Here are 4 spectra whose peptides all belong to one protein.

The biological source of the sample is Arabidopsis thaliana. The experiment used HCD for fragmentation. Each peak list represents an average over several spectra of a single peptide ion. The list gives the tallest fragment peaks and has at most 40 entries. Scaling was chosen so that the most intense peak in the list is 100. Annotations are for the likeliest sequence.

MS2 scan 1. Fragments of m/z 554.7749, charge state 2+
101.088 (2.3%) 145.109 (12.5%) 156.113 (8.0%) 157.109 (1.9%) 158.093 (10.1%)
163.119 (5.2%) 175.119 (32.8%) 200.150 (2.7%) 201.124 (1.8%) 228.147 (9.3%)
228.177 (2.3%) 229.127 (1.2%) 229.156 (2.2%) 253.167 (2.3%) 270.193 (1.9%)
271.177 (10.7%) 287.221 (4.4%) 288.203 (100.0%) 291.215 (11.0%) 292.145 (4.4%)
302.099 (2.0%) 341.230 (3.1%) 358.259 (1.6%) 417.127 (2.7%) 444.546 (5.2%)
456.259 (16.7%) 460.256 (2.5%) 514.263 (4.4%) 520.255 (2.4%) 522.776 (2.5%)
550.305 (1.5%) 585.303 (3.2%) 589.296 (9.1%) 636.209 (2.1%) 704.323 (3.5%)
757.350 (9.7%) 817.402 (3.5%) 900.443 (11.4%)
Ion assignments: whole tag = 145.109; y1-18 = 157.109; y1-17 = 158.093; y1 = 175.119; y2-18 = 270.193; y2-17 = 271.177; y2 = 288.203; b1 = 292.145; int(DEG) = 302.099; b2-64 = 341.230; int(DEGD) = 417.127; b3-64 = 456.259; y4 = 460.256; b3 = 520.255; precursor-64^2 = 522.776; b4-64 = 585.303; y5 = 589.296; y6 = 704.323; b6-64 = 757.350; y7 = 817.402
Top candidate: [+144.1021]-M[+15.9949]IDEGDLR (confidence 99%)

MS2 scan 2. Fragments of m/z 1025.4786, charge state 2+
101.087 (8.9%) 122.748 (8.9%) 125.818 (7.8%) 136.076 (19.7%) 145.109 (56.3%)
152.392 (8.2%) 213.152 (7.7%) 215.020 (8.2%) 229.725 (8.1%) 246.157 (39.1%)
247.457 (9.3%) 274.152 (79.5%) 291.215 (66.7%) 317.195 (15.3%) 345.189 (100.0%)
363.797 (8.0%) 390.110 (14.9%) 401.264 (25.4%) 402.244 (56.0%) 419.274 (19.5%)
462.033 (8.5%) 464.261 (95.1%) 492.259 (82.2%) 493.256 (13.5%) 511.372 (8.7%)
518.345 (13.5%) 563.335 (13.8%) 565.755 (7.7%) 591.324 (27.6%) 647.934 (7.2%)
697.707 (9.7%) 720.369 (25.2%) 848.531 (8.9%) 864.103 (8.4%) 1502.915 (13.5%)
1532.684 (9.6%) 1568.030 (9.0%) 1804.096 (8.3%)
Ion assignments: imm. Y = 136.076; whole tag = 145.109; a1 = 246.157; b1 = 274.152; y1 = 291.215; a2 = 317.195; b2 = 345.189; int(C[+57.0215]ND) = 390.110; y2-18 = 401.264; y2-17 = 402.244; y2 = 419.274; a3 = 464.261; b3 = 492.259; b3 M+1 = 493.256; y3 = 518.345; a4 = 563.335; b4 = 591.324; b5 = 720.369
Top candidate: [+144.1021]-EAFVEMC[+57.0215]NDEYVQK[+144.1021] (confidence 99%)

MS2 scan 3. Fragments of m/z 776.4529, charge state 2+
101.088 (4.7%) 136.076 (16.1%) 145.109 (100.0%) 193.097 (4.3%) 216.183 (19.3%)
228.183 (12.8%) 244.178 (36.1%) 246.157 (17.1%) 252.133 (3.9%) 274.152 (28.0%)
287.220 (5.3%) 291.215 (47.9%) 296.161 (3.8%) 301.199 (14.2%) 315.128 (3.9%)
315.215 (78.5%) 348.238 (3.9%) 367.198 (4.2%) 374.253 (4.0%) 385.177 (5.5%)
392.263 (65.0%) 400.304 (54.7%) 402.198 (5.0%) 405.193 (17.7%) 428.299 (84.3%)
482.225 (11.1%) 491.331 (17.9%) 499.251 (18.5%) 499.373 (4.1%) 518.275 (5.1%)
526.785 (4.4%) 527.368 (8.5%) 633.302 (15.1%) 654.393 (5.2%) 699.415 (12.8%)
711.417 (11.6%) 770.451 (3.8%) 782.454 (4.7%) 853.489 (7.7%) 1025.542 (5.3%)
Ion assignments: imm. Y = 136.076; whole tag = 145.109; a1 = 216.183; b1 = 244.178; a2 = 287.220; y1 = 291.215; int(GDAA) = 315.128; b2 = 315.215; y2-18 = 374.253; y2 = 392.263; a3 = 400.304; b3 = 428.299; y3 = 491.331; a4 = 499.373; b4 = 527.368; y4 = 654.393; b6 = 699.415; y5 = 711.417; b7 = 770.451; y6 = 782.454; y7 = 853.489; y9 = 1025.542
Top candidate: [+144.1021]-VALVGDAAGYVTK[+144.1021] (confidence 99%)

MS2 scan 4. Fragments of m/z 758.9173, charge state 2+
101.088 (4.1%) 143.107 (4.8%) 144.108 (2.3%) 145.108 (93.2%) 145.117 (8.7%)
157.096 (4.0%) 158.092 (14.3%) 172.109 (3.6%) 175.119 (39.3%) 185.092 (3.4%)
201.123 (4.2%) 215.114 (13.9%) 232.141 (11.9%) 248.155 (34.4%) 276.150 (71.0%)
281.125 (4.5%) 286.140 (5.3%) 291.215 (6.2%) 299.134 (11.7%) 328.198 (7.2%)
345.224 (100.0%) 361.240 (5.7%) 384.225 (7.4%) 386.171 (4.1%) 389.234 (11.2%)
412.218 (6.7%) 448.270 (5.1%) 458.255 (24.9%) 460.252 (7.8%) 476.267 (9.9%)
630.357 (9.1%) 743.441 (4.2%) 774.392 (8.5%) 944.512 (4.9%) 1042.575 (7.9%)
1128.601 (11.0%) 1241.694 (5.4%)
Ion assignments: whole tag = 145.108; int(SP-28) = 157.096; y1-17 = 158.092; y1 = 175.119; int(SP) = 185.092; int(IS) = 201.123; y2-17 = 215.114; y2 = 232.141; a1 = 248.155; b1 = 276.150; int(PSN-18) = 281.125; int(AVD) = 286.140; int(PSN) = 299.134; y3-17 = 328.198; y3 = 345.224; a2 = 361.240; int(SPSN) = 386.171; b2 = 389.234; int(PSNI) = 412.218; a3 = 448.270; b3-18 = 458.255; y4 = 460.252; b3 = 476.267; y6 = 630.357; y7 = 743.441; b6 = 774.392; y9 = 944.512; y11 = 1128.601; y12 = 1241.694
Top candidate: [+144.1021]-MISPSNIAVDIGR (confidence 99%)

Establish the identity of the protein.
Geranylgeranyl diphosphate reductase, chloroplastic (CHLP, Q9CA67).

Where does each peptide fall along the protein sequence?
MISPSNIAVDIGR (122-134), VALVGDAAGYVTK (328-340), MIDEGDLR (370-377), EAFVEMCNDEYVQK (409-422).

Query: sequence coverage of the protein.
They cover 48 of 467 residues (10%).